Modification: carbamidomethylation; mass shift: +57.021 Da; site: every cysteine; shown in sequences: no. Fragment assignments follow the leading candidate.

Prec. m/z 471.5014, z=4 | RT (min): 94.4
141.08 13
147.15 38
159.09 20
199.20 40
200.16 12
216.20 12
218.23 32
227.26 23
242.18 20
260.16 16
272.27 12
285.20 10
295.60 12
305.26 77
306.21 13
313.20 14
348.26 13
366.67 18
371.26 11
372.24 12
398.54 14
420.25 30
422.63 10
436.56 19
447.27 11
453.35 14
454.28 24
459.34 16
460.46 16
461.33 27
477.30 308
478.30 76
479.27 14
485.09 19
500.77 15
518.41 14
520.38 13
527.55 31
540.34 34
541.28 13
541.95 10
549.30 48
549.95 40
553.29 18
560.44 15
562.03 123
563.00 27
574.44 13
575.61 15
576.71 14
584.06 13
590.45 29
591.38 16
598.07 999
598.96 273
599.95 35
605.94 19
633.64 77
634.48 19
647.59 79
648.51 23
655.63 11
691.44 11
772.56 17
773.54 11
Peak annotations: 147.15 (y1) | 218.23 (y2) | 305.26 (y3) | 420.25 (y4) | 477.30 (y5) | 590.45 (y6) | 549.30 (y11++) | 227.26 (b2) | 598.07 (b11++) | 647.59 (b12++) | 540.34 (y11-H2O++) | 199.20 (a2) | 478.30 (y5 iso1)
Putative peptide: LLIYAVLPTGDVIGDSAK + a calcium ion in place of two protons (+37.947 Da) (site open)
Confidence: 0.90

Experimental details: The proteins were cleaved with trypsin. Note that the data were acquired on Orbitrap Fusion Lumos with HCD fragmentation. MS2 resolution: low (0.5 m/z tolerance).